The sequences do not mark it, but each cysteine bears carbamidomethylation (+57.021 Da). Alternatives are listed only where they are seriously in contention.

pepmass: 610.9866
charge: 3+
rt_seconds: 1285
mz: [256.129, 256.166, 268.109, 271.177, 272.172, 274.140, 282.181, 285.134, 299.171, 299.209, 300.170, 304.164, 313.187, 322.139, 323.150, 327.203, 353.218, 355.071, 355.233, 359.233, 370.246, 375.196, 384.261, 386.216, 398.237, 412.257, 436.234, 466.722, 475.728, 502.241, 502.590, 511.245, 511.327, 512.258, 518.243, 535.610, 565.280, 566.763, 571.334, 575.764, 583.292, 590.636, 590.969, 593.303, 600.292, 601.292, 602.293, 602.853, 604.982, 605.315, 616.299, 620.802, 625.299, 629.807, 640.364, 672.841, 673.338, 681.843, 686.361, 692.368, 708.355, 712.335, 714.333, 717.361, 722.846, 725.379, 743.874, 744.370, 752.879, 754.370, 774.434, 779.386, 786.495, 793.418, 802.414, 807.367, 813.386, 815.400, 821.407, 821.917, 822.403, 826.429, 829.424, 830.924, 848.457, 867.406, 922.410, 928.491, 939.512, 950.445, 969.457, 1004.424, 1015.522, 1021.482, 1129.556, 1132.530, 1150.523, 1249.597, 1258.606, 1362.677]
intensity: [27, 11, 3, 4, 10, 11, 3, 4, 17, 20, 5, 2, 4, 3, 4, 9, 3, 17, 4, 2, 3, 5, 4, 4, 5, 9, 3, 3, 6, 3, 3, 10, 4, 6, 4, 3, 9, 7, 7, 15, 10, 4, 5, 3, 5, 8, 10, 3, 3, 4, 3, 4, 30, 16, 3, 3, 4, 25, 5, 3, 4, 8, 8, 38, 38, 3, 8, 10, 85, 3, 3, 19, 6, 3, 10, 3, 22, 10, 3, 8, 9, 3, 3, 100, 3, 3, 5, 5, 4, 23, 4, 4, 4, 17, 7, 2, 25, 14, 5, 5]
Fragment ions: y2 +ER (304.164), y3 +A (375.196), y4 +H (512.258), y5 +A (583.292), y6 +E (712.335), y7 +T (813.386), y8 +H (950.445), y8^2 (475.728), y9 +A (1021.482), y9^2 (511.245), y10 +E (1150.523), y10^2 (575.764), y11 +V (1249.597), y11^2 (625.299), y12 +L (1362.677), y12^2 (681.843), y13^2 +A (717.361), y14^2 +A (752.879), y15^2 +V (802.414), y16^2 +G (830.924), b4 (327.203), b5 +A (398.237), y5-H2O (565.280), y8-H2O^2 (466.722), y9-H2O^2 (502.241), y10-H2O^2 (566.763), y11-H2O^2 (616.299), y12-H2O^2 (672.841), y13-H2O^2 (708.355), y14-H2O^2 (743.874), y14-NH3^2 (744.370), y16-H2O^2 (821.917), y16-NH3^2 (822.403), a4 (299.209), a5 (370.246), parent-H2O^3 (604.982), parent-NH3^3 (605.315), internal VGV (256.166), internal GVAA (299.171), internal VAAL (355.233), y12-H2O^2 M+1 (673.338)
Call: AVGVAALVEAHTEAHAER - firm, 99%
Mods: none; Chemical formula: C78H127N25O26; Explained intensity: 63%; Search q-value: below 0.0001; Organism: Myxococcus xanthus; Observed mass: 1829.938 Da
Apparently also in the isolation window: SSVIWENSLEDGKNPR, charge 3, m/z 610.97; its peaks: y2 (272.172), b3 (274.140), y3 (386.216), y5 (571.334), y6 (686.361), y7 (815.400), y8 (928.491), y9 (1015.522), y10 (1129.556), y11 (1258.606)

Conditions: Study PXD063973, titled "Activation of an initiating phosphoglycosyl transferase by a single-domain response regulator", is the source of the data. The sample was prepared from Myxococcus xanthus DK 1622. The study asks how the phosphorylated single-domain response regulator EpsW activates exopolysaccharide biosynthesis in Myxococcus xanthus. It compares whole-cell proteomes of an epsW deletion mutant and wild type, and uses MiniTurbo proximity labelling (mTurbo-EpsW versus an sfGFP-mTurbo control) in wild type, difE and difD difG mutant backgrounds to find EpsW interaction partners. Enzyme: trypsin. For these measurements the instrument was Orbitrap Exploris 480 and fragmentation was done by HCD.